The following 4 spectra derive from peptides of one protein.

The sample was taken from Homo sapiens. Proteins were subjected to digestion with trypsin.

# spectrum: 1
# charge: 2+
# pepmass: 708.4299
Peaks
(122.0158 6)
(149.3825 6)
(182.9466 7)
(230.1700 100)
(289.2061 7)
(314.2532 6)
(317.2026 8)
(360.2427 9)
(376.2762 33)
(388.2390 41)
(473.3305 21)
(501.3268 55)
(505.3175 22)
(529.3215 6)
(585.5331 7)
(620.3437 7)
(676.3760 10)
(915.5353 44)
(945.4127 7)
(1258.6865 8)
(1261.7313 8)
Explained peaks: y1 +K(+229.16) 376.2762, y2 +E 505.3175, y3 +D 620.3437, y6 +PVV 915.5353, b1 +(+229.16)-S 317.2026, b2 +A 388.2390, b3 +L 501.3268, a1 289.2061, a2 360.2427, a3 473.3305, whole tag 230.1700
Call: (+229.16)-SALPVVDEK(+229.16) (0.99)

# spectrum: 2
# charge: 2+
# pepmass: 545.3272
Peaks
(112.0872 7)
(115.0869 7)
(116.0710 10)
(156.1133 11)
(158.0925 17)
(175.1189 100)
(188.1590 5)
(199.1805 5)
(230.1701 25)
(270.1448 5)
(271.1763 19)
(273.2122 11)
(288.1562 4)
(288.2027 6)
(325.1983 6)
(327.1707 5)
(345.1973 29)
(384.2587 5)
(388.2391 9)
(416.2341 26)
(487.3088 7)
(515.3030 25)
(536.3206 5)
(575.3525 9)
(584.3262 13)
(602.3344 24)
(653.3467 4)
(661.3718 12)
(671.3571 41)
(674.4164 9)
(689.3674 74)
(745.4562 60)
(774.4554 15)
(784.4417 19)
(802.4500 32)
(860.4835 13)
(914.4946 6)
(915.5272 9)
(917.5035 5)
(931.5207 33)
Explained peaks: y1 +R 175.1189, y2 +I 288.2027, y5 +SSL 575.3525, y6 +V 674.4164, y7 +A 745.4562, b1 +(+229.16)-D 345.1973, b2 +A 416.2341, b3 +V 515.3030, b4 +S 602.3344, b5 +S 689.3674, b6 +L 802.4500, b7 +I 915.5272, y1-NH3 158.0925, y2-NH3 271.1763, y3-NH3 384.2587, b4-H2O 584.3262, b5-H2O 671.3571, b6-H2O 784.4417, a2 388.2391, a3 487.3088, a5 661.3718, a6 774.4554, precursor-H2O^2+ 536.3206, int. SSL-H2O 270.1448, int. SSL 288.1562, imm(R-NH3) 112.0872, whole tag 230.1701
Call: (+229.16)-DAVSSLIR (0.99)

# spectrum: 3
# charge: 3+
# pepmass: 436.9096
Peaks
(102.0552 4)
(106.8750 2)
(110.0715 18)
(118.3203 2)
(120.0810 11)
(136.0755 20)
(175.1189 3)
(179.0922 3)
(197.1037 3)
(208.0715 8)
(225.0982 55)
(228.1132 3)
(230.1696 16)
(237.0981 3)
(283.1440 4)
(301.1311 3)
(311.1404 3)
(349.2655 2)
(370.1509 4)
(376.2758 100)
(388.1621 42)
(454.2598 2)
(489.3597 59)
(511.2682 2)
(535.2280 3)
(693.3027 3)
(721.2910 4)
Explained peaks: y1 +K(+229.16) 376.2758, y2 +L 489.3597, b2 +SH 225.0982, b3 +Y 388.1621, b4 +F 535.2280, b6 +EG 721.2910, b3-H2O 370.1509, a2 197.1037, a6 693.3027, int. YF-CO 283.1440, int. HY 301.1311, int. YF 311.1404, imm(E) 102.0552, imm(H) 110.0715, imm(F) 120.0810, imm(Y) 136.0755, whole tag 230.1696
Call: SHYFEGVLK(+229.16) (0.99)

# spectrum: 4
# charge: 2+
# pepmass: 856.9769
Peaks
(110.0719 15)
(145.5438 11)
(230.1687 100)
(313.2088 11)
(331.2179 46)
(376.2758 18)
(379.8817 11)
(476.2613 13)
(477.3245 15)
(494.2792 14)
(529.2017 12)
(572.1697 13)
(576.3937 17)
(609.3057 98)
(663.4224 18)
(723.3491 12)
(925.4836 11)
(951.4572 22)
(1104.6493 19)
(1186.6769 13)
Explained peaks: y1 +K(+229.16) 376.2758, y2 +T 477.3245, y3 +V 576.3937, y4 +S 663.4224, y8 1104.6493, b1 +(+229.16)-T 331.2179, b2 +Y 494.2792, b3 +N(+0.98) 609.3057, b4 +N 723.3491, b6 +LD 951.4572, b2-H2O 476.2613, whole tag 230.1687
Call: (+229.16)-TYN(+0.98)NLDVSVTK(+229.16) (0.99)

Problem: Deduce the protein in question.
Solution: 5'-AMP-activated protein kinase subunit gamma-1 (PRKAG1, P54619).

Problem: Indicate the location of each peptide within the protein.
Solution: DAVSSLIR (140-147), SALPVVDEK (226-234), TYNNLDVSVTK (254-264), SHYFEGVLK (270-278).

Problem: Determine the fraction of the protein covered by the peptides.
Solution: 37 of 331 residues, which is 11%.